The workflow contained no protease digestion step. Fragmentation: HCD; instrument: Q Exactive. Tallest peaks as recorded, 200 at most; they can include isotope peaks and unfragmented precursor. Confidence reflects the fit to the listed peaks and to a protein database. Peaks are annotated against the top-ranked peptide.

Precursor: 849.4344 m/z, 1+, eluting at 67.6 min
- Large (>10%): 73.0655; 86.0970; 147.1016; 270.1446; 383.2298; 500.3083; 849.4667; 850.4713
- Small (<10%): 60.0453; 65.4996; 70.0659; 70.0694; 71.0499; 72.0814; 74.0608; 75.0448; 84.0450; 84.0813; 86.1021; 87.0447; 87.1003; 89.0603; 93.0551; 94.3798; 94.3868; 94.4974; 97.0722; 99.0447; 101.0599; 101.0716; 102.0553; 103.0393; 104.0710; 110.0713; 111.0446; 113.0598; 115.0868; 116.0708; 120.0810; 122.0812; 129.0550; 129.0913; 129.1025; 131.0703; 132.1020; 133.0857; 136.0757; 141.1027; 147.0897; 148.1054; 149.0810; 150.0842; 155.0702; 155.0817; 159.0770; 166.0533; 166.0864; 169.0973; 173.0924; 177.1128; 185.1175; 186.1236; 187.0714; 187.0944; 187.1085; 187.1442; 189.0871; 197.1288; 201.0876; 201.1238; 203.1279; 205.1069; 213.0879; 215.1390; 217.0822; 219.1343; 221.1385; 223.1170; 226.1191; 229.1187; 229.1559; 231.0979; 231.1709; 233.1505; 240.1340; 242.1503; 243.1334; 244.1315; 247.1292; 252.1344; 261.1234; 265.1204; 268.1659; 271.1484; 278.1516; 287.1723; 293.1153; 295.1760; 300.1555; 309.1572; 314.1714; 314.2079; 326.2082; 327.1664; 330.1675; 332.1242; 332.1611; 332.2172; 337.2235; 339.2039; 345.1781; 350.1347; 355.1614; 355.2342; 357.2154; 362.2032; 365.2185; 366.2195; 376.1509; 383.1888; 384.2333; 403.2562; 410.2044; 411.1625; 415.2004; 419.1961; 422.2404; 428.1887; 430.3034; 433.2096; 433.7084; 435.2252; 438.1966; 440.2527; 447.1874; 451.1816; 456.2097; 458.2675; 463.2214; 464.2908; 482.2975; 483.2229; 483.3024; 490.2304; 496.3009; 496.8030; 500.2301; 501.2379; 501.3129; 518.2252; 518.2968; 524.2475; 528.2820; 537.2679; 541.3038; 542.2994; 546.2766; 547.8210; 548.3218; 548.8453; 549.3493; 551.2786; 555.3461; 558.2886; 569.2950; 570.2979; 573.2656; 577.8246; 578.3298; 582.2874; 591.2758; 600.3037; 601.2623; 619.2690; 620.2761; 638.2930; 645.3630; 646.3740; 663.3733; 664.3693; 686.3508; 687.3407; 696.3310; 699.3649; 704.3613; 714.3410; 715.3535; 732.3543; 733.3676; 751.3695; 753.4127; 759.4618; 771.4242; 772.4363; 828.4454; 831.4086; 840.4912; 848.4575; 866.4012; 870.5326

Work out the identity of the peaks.
- 231.1709: y2
- 332.2172: y3
- 403.2562: y4
- 500.3083: y5
- 663.3733: y6
- 187.0714: b2
- 350.1347: b3
- 447.1874: b4
- 518.2252: b5
- 619.2690: b6
- 732.3543: b7
- 314.2079: y3-H2O
- 482.2975: y5-H2O
- 645.3630: y6-H2O
- 601.2623: b6-H2O
- 714.3410: b7-H2O
- 159.0770: a2
- 419.1961: a4
- 490.2304: a5
- 591.2758: a6
- 704.3613: a7
- 252.1344: int PAT-H2O
- 270.1446: int PAT
- 332.1611: int YPA
- 383.2298: int PATL
- 433.2096: int YPAT
- 70.0659: P immonium
- 72.0814: V immonium
- 74.0608: T immonium
- 84.0450: E-H2O immonium
- 86.0970: L/I immonium
- 102.0553: E immonium
- 136.0757: Y immonium
- 87.1003: L/I immonium isotope
- 271.1484: int PAT isotope
- 384.2333: int PATL isotope
- 483.3024: y5-H2O isotope
- 501.3129: y5 isotope
- 620.2761: b6 isotope

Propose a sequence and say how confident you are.
#1 GEYPATLV: 99%

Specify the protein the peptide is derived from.
FMR1-interacting protein NUFIP2 (NUFIP2, Q7Z417), residues 538 to 545.

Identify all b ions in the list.
b2, b3, b4, b5, b6 and b7.

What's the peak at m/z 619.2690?
m/z 619.2690: b6, the first 6 residues (GEYPAT), charge 1+.

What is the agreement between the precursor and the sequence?
From the calculated m/z, 849.4353, an error of -1.0 ppm follows.